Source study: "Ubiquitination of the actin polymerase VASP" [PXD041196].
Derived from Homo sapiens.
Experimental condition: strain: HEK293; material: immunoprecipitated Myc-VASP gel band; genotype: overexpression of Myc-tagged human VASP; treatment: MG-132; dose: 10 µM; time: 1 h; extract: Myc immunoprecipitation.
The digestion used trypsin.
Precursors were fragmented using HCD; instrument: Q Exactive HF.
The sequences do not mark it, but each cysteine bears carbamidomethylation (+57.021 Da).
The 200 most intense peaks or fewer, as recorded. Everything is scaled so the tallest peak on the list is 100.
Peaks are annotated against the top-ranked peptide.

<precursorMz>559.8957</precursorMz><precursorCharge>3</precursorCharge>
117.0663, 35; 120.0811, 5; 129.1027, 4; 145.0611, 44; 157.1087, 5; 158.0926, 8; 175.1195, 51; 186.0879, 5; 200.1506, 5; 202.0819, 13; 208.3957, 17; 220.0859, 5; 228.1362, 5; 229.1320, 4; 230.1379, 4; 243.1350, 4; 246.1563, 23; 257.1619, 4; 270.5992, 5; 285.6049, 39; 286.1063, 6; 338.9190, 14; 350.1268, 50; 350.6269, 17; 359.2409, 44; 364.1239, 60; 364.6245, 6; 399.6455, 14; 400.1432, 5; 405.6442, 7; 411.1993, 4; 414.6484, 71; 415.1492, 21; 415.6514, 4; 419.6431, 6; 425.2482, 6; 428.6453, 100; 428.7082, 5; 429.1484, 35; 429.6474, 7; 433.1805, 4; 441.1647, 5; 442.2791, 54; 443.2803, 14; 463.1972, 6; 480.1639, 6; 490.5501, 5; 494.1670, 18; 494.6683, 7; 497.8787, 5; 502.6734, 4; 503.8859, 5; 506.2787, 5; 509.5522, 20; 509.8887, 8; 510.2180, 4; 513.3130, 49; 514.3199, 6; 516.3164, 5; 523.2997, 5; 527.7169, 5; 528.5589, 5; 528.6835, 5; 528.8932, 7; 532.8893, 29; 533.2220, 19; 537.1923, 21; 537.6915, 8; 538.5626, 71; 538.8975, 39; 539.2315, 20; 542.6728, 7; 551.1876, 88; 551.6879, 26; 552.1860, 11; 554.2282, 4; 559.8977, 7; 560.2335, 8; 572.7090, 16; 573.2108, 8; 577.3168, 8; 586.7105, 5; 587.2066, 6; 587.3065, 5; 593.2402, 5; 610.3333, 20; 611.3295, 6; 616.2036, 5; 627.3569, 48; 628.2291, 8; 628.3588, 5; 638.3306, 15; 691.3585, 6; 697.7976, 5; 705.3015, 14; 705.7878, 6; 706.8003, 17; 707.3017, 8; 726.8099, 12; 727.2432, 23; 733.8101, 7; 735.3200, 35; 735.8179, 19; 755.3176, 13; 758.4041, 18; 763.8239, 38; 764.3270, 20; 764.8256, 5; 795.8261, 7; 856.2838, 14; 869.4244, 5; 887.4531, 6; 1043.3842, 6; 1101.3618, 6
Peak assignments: 117.0663 a2, 145.0611 b2, 157.1087 y1-18, 158.0926 y1-17, 175.1195 y1, 202.0819 b3, 228.1362 internal GGL, 229.1320 y2-17, 246.1563 y2, 359.2409 y3, 411.1993 b6-18, 442.2791 y4-64, 443.2803 y4-64 isotope, 506.2787 y4, 513.3130 y5-64, 514.3199 y5-64 isotope, 538.5626 parent-64^3, 538.8975 parent-64^3 isotope, 539.2315 parent-64^3 2nd isotope, 559.8977 parent^3, 560.2335 parent^3 isotope, 577.3168 y5, 627.3569 y6-64, 628.3588 y6-64 isotope, 691.3585 y6, 727.2432 b8, 758.4041 y7-64, 763.8239 y15-64^2, 764.3270 y15-64^2 isotope, 764.8256 y15-64^2 2nd isotope, 795.8261 y15^2, 856.2838 b9, 1101.3618 b11
Best hit: SGGGGLMEEMNAM[Oxidation]LAR with a calcium ion in place of two protons (+37.947 Da) (unlocalised) - high, 90%
Protein's organism: Homo sapiens